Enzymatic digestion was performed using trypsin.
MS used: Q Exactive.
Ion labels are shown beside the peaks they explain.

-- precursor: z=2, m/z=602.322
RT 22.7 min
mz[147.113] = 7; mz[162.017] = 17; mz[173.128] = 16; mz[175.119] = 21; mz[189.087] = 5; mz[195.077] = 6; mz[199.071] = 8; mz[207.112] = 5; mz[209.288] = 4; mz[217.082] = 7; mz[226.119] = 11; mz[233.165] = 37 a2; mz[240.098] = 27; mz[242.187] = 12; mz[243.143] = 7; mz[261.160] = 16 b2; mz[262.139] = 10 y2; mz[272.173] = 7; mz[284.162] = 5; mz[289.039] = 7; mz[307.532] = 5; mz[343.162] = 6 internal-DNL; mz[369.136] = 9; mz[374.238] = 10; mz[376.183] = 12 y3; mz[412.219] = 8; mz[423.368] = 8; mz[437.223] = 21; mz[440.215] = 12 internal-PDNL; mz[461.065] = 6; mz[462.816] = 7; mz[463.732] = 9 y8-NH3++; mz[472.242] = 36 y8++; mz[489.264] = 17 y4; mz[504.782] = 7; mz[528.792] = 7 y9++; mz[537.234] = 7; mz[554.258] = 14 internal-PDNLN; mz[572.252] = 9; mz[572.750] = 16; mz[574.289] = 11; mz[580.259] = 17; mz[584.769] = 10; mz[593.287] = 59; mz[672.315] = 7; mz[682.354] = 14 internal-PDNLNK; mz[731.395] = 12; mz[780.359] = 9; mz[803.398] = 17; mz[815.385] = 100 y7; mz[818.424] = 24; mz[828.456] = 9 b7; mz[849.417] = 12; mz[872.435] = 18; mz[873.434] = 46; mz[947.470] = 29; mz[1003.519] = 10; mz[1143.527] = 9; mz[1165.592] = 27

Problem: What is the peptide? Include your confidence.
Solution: FLKPDNLNKD
Certainty: confident, 98%

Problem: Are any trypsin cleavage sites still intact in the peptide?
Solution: The missed-cleavage count is 1, with no cut after K9.

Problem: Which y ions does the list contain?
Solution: y2, y3, y4, y7, y8 and y9.

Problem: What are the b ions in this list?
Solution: b2 and b7.